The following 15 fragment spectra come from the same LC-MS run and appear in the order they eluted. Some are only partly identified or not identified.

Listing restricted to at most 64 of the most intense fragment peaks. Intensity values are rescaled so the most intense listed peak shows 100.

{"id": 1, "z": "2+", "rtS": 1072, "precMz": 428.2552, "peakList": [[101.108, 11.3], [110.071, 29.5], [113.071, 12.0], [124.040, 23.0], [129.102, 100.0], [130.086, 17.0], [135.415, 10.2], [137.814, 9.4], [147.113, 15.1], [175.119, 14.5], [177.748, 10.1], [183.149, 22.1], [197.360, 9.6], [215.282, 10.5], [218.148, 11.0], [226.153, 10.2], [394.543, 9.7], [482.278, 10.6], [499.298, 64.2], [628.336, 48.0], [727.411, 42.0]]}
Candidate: KVEPLNR
Probability: 95%
Chemical formula: C37H66N12O11
Theoretical neutral mass: 854.4974 Da
Order not shown by the fragments: P4-N6
Ion assignments:
- 101.108: a1
- 175.119: y1
- 482.278: y4-NH3
- 499.298: y4
- 628.336: y5
- 727.411: y6

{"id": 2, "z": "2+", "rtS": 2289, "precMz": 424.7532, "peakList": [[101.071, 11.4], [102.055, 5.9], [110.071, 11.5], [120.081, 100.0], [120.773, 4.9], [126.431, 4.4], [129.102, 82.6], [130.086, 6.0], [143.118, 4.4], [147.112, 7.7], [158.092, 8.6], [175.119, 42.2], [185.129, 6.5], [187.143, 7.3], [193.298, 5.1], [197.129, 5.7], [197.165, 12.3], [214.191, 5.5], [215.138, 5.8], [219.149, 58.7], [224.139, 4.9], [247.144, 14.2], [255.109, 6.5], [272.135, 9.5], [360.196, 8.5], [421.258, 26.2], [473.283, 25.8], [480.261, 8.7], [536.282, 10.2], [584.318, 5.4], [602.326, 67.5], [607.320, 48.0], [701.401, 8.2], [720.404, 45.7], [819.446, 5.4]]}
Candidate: KLADFVR
Probability: 95%
Chemical formula: C39H65N11O10
Theoretical neutral mass: 847.4916 Da
Order not shown by the fragments: F5-V6
Ion assignments:
- 120.081: immonium F
- 158.092: y1-NH3
- 175.119: y1
- 185.129: internal-LA
- 214.191: a2
- 219.149: internal-FV-CO
- 247.144: internal-FV
- 421.258: y3
- 536.282: y4
- 607.320: y5
- 720.404: y6

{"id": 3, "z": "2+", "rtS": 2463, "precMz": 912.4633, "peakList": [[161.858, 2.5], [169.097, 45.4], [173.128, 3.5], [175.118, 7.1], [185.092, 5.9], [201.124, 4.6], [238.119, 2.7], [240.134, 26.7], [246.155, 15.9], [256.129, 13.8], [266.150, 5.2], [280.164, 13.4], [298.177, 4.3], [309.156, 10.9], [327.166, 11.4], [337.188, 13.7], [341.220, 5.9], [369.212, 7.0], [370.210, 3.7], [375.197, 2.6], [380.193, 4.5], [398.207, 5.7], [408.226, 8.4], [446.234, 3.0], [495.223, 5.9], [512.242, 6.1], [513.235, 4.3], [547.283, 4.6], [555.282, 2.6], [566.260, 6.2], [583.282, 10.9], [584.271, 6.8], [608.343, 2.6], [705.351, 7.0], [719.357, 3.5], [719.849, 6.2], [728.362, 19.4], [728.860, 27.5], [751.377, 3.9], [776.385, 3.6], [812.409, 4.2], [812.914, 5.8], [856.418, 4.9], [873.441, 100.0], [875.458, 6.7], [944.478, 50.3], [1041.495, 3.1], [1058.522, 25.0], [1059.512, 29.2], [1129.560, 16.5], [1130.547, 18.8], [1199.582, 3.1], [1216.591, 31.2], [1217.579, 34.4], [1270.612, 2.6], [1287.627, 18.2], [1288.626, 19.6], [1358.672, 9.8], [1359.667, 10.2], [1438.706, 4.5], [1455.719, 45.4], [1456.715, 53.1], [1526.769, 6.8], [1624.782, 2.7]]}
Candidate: AAPQPATAHVDTFARDR
Probability: 75%
Ion assignments:
- 175.118: y1
- 240.134: b3
- 719.849: y13-H2O 2+
- 728.860: y13 2+
- 944.478: b10
- 1041.495: b11-H2O
- 1059.512: b11
- 1270.612: y11-H2O
- 1288.626: y11
- 1359.667: y12
- 1438.706: y13-H2O
- 1456.715: y13

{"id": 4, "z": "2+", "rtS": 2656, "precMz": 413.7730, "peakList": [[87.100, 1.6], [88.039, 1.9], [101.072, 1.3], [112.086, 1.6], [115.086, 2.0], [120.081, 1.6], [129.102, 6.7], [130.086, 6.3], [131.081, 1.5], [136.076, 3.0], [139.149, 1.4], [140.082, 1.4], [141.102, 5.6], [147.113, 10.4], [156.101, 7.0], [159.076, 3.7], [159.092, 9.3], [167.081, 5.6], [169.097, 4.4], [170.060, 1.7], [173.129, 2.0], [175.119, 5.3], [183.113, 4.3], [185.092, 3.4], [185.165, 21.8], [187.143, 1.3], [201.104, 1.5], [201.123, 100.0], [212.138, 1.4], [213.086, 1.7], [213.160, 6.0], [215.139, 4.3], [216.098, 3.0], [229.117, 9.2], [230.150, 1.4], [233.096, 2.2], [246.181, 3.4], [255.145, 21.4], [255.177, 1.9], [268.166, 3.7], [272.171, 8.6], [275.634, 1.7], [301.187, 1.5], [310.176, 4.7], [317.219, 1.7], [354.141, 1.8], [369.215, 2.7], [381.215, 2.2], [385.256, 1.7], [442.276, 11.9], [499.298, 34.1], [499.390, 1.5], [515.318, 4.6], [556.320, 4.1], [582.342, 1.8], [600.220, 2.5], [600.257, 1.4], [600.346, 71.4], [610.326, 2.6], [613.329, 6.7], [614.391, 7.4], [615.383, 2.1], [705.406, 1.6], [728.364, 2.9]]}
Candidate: VIVTPAVK
Probability: 75%
Ion assignments:
- 129.102: y1-H2O
- 130.086: y1-NH3
- 147.113: y1
- 185.165: a2
- 213.160: b2
- 246.181: y2
- 317.219: y3
- 515.318: y5
- 614.391: y6

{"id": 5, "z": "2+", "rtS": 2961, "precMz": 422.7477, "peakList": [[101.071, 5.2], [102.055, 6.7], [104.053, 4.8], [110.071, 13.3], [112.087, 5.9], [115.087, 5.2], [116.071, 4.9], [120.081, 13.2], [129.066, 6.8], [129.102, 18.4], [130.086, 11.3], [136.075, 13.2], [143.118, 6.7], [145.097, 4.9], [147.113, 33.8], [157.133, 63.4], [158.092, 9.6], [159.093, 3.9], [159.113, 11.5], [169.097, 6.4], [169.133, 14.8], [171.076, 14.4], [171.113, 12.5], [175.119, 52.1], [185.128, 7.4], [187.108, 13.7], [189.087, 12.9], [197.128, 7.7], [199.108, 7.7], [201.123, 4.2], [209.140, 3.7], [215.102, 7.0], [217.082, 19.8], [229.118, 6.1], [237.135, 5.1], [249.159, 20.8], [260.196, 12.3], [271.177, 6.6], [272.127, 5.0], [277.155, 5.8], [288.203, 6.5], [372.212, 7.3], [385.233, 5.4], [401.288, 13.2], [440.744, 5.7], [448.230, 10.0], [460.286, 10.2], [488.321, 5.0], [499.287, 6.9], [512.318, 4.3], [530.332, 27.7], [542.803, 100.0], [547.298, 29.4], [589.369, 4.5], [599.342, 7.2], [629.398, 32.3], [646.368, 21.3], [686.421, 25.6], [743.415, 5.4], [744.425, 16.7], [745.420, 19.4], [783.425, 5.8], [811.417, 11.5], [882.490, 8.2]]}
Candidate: VDGLTALR
Probability: 90%
Chemical formula: C36H65N11O12
Theoretical neutral mass: 843.4814 Da
Order not shown by the fragments: T5-A6
Ion assignments:
- 112.087: immonium R-NH3
- 158.092: y1-NH3
- 175.119: y1
- 187.108: a2
- 215.102: b2
- 271.177: y2-NH3
- 272.127: b3
- 288.203: y2
- 460.286: y4
- 745.420: y7
Another precursor seems to contribute: TDVELLR [z=2] - b2 217.082, y3 401.288, y4 530.332, y5 629.398, y6 744.425

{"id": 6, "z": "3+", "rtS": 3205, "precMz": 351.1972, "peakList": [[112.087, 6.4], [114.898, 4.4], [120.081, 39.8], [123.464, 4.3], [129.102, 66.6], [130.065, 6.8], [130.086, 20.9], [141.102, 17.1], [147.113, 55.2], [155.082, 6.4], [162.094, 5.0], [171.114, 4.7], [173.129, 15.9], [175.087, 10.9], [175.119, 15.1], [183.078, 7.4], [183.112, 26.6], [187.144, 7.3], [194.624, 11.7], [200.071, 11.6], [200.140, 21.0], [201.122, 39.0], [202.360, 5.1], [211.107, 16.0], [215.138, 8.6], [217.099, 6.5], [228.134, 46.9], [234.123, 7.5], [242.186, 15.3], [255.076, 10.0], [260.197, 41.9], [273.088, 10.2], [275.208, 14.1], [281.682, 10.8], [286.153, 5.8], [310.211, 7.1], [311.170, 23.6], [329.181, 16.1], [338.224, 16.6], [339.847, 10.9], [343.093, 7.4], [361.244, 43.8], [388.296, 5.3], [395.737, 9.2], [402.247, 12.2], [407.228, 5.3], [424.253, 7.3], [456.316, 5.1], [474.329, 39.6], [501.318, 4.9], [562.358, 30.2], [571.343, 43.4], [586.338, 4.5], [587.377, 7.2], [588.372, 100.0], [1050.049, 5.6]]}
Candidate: NFDLSSLKK
Probability: 95%
Chemical formula: C47H78N12O15
Theoretical neutral mass: 1050.5710 Da
Order not shown by the fragments: N1-F2
Ion assignments:
- 120.081: immonium F
- 129.102: y1-H2O
- 130.086: y1-NH3
- 147.113: y1
- 234.123: a2
- 275.208: y2
- 281.682: y5 2+
- 338.224: y6 2+
- 388.296: y3
- 395.737: y7 2+
- 562.358: y5

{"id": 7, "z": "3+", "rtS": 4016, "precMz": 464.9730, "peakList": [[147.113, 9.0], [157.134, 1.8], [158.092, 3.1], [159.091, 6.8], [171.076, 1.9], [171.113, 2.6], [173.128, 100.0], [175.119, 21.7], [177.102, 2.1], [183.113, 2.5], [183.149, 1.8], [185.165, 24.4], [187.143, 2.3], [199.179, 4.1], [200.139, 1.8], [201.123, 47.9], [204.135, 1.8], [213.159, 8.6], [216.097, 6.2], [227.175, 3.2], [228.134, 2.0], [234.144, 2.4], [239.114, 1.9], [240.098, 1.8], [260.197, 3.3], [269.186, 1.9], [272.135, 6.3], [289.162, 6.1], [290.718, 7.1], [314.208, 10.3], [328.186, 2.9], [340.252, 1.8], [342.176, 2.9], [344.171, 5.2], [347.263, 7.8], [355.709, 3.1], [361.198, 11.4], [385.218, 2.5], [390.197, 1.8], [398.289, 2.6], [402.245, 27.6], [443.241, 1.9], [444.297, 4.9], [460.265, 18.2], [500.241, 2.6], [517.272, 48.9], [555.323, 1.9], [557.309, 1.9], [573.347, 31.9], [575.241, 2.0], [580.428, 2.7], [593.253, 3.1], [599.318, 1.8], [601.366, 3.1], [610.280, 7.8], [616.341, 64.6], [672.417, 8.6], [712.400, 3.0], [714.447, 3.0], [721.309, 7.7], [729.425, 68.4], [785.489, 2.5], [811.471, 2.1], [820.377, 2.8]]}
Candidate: unknown
Several fragments fit a peptide of similar m/z: SLLVDINR [z=2] - y1 175.119, b2 201.123, y2 289.162, b3 314.208, y3 402.245, y4 517.272, y5 616.341, y6 729.425

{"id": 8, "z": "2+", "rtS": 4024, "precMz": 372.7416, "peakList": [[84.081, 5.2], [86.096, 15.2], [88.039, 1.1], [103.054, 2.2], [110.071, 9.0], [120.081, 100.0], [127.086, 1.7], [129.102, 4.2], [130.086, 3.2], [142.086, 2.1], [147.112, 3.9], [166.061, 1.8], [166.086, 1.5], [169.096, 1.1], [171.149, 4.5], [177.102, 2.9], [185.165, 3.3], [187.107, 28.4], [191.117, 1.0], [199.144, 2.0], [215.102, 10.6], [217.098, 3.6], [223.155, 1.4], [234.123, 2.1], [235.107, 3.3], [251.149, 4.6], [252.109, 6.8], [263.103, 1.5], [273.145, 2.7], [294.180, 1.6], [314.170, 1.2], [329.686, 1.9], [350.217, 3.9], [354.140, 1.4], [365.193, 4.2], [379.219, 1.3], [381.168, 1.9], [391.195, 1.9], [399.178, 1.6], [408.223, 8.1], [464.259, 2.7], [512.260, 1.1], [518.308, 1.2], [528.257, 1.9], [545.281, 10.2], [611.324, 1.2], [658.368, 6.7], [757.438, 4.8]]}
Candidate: unknown

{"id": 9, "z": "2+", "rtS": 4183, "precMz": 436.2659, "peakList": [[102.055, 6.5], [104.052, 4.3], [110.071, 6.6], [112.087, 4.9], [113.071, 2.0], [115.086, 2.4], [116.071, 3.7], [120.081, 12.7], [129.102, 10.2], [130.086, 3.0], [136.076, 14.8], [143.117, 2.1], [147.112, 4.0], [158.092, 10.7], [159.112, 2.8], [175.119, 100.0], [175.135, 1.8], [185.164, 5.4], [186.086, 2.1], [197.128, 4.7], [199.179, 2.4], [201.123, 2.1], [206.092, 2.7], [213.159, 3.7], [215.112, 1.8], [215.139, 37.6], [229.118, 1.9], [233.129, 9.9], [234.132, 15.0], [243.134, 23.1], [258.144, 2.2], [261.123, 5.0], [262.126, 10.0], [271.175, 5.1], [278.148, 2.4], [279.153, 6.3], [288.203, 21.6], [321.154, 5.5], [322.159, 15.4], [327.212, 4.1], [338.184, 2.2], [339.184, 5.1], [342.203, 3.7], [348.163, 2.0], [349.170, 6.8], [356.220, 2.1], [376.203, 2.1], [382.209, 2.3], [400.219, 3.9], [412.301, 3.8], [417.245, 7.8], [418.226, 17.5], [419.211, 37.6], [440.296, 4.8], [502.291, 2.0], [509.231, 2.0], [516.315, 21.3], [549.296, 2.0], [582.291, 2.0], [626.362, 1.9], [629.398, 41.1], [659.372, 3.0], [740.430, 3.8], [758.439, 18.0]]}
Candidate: LEIVEIR
Probability: 95%
Chemical formula: C39H70N10O12
Theoretical neutral mass: 870.5175 Da
Order not shown by the fragments: none
Ion assignments:
- 102.055: immonium E
- 112.087: immonium R-NH3
- 158.092: y1-NH3
- 175.119: y1
- 185.164: internal-IV-CO
- 201.123: internal-VE-CO
- 213.159: internal-IV
- 215.139: a2
- 229.118: internal-VE
- 243.134: b2
- 271.175: y2-NH3
- 288.203: y2
- 342.203: internal-EIV
- 356.220: b3
- 400.219: y3-NH3
- 417.245: y3
- 516.315: y4
- 629.398: y5
- 740.430: y6-H2O
- 758.439: y6

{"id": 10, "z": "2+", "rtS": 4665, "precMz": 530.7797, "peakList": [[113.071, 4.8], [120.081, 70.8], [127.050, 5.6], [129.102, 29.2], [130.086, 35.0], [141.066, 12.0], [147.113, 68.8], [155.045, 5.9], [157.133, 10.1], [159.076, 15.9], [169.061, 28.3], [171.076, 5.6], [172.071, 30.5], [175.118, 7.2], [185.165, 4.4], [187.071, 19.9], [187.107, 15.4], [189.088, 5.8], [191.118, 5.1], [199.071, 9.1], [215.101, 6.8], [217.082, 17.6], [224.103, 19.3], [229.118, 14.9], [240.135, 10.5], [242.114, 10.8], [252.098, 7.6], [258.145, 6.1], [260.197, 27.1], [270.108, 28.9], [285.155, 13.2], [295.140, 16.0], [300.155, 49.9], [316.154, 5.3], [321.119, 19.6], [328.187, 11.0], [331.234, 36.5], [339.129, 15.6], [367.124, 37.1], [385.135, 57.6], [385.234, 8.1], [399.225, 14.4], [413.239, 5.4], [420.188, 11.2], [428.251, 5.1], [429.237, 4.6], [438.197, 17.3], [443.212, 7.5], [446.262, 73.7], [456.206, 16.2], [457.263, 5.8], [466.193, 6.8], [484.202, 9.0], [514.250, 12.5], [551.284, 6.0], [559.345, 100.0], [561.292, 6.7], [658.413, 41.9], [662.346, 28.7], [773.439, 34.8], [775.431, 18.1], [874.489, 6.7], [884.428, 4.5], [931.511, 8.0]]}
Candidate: HTHPAADALK
Probability: 25%
Other candidates: QPQM(+15.99)IDLAK isolated at M+1 (20%); RADRDDALK isolated at M+1 (10%)
The fragments do not clearly separate these candidates.
Ion assignments (top candidate):
- 129.102: y1-H2O
- 130.086: y1-NH3
- 147.113: y1
- 240.135: internal-PAA
- 260.197: y2
- 300.155: internal-DAL
- 331.234: y3
- 428.251: y4-H2O
- 429.237: y4-NH3
- 446.262: y4

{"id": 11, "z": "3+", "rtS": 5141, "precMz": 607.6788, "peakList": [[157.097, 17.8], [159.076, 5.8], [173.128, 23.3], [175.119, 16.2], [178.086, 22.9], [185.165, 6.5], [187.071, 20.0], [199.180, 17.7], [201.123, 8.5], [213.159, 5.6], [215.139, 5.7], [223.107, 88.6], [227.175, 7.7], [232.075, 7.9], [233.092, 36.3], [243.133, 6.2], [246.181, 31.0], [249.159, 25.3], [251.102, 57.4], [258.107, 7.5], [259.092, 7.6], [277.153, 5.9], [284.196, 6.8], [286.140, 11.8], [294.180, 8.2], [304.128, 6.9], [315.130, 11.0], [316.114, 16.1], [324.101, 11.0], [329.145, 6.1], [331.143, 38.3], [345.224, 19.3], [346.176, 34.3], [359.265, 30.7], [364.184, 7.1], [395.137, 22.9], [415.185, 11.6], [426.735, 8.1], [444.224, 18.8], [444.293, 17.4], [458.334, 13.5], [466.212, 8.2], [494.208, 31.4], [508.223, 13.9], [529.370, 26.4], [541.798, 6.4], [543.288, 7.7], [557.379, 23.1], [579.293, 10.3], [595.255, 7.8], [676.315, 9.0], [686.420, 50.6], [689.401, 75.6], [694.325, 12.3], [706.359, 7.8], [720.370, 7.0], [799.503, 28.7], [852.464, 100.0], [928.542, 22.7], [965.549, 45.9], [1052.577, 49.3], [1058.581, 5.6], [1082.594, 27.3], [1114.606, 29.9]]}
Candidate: no confident match
Several fragments fit a peptide of similar m/z: YSLYC(+57.02)AVIVK [z=2] - y2 246.181, b2 251.102, y3 359.265, b3 364.184, y4 458.334, y5 529.370, y6 689.401, y7 852.464, y8 965.549, y9 1052.577

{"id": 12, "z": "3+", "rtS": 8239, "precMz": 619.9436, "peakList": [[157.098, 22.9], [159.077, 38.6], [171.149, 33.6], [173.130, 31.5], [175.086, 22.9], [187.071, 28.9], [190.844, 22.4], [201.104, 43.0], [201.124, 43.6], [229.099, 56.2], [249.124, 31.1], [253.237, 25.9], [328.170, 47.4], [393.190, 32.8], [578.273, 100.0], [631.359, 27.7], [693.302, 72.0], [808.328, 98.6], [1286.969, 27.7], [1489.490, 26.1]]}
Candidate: GEPMVFEFLDDGGAMSR
Probability: 90%
Chemical formula: C80H120N20O27S2
Theoretical neutral mass: 1856.8073 Da
Order not shown by the fragments: G1-E2, P3-L9, G12-A14, M15-R17
Ion assignments:
- 159.077: a2
- 187.071: b2
- 201.104: internal-PM-CO
- 229.099: internal-PM
- 328.170: internal-PMV
- 393.190: y3
- 578.273: y6
- 693.302: y7
- 808.328: y8

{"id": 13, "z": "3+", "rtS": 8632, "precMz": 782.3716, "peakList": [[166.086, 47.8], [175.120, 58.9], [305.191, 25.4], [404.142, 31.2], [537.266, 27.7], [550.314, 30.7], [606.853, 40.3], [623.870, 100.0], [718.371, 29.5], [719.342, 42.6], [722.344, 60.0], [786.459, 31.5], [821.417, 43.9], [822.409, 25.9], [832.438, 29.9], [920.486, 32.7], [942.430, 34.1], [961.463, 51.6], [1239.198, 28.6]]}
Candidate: unassigned

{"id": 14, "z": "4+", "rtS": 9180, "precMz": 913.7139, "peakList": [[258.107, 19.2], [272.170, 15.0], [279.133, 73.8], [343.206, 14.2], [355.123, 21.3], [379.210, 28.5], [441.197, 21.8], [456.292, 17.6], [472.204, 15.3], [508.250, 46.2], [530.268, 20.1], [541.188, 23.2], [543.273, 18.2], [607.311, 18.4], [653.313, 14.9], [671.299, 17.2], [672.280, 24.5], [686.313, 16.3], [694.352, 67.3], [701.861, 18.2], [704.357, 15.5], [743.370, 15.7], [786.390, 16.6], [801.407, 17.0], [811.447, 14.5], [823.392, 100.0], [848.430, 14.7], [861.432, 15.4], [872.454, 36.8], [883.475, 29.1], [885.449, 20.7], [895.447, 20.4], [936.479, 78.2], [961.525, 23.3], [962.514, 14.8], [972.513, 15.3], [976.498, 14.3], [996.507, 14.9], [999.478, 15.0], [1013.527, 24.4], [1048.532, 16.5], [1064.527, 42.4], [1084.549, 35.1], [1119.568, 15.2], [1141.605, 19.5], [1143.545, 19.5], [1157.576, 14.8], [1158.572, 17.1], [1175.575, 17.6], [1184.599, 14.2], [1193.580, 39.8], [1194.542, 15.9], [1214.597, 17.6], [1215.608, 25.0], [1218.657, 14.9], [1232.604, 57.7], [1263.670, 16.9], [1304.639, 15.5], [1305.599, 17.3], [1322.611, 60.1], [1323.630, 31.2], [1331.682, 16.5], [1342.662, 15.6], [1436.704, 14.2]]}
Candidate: none found
Several fragments fit a peptide of similar m/z: EQNADIQLDDYIEEQIESVEFGR [z=3] - b2 258.107, y3 379.210, y4 508.250, b6 671.299, y6 694.352, y7 823.392, y8 936.479, y10 1193.580

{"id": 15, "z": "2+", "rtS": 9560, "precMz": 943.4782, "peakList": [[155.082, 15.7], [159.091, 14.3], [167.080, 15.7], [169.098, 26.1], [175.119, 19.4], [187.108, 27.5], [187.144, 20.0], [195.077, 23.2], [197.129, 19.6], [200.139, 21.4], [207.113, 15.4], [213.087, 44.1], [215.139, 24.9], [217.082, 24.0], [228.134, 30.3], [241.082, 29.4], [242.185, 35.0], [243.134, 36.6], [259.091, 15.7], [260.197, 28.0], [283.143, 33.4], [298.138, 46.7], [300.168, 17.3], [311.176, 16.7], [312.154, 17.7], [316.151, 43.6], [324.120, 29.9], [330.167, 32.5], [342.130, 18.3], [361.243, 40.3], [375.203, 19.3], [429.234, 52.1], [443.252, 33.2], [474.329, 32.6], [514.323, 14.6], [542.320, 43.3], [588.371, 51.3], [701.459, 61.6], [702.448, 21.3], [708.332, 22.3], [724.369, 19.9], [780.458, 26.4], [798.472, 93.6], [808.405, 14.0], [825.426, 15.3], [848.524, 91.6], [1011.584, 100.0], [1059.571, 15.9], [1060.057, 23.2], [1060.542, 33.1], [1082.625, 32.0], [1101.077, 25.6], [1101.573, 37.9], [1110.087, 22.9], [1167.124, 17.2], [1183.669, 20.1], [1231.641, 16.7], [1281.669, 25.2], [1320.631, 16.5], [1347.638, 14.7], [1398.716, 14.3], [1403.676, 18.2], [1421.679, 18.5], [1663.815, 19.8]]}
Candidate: no confident match

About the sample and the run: Taxon: Cupriavidus metallidurans CH34. Sample conditions: medium: Tris-buffered mineral salt medium with sodium gluconate. The sample was digested using trypsin. Mass spectrometer Orbitrap Exploris 480, fragmentation HCD.